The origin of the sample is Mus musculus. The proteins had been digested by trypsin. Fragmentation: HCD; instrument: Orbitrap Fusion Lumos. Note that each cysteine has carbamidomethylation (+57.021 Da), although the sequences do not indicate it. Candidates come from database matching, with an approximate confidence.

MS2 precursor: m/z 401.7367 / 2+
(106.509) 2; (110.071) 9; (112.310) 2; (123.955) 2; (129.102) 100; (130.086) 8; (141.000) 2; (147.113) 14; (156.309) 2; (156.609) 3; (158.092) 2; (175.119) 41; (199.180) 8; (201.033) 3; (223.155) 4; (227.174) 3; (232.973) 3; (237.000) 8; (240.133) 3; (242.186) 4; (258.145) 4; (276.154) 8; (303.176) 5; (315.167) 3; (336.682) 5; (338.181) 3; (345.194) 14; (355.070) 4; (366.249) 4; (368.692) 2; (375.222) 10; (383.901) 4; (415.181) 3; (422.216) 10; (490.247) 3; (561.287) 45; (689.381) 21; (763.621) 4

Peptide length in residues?
Number of residues: 7.

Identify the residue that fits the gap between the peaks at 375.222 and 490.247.
gap=115.025; residue=aspartate (D); residue mass=115.027

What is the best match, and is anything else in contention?
  IKADVEK (0.99)

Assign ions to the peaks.
y1 147.113, y2 276.154, y3 375.222, y4 490.247, y5 561.287, y6 689.381, y6^2 345.194, b2 242.186, y1-18 129.102, y1-17 130.086, y2-18 258.145, y6-17^2 336.682, KAD internal 315.167, ADVE internal 415.181

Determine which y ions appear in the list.
y1, y2, y3, y4, y5 and y6.